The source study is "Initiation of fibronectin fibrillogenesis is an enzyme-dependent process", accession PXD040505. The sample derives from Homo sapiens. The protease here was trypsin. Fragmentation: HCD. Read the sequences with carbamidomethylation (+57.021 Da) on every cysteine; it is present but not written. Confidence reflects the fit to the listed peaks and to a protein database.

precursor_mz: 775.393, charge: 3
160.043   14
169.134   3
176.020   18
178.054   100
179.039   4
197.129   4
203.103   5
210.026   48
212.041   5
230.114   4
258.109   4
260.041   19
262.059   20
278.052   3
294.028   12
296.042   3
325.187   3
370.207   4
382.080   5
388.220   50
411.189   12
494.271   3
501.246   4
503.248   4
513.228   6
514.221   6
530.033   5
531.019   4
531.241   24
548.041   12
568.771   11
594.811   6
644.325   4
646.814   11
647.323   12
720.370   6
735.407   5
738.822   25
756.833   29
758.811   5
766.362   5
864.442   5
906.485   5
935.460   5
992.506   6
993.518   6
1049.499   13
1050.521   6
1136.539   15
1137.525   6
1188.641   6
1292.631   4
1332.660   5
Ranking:
#1 RITYGETGGNSPVQEFTVPGSK (90%)
Mods: none | Monoisotopic mass: 2323.1444 Da | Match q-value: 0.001 | Protein's organism: Homo sapiens | Measured neutral mass: 2323.157 Da | Peptide ends: one end was not made by the enzyme | Residues whose order the peaks leave open: R1-E6, T7-G9, P12-V13, F16-V18, P19-K22
Fragment ions: {"y4+": 388.220, "b11+": 1136.539, "b10+": 1049.499, "b11++": 568.771, "y9+ 13C": 993.518, "y11+": 1188.641, "y9+": 992.506, "y11++": 594.811, "b6+": 720.370, "y8+": 864.442, "y7+": 735.407, "b13+": 1332.660, "b9+": 935.460, "y4-H2O+": 370.207, "PVQ internal": 325.187}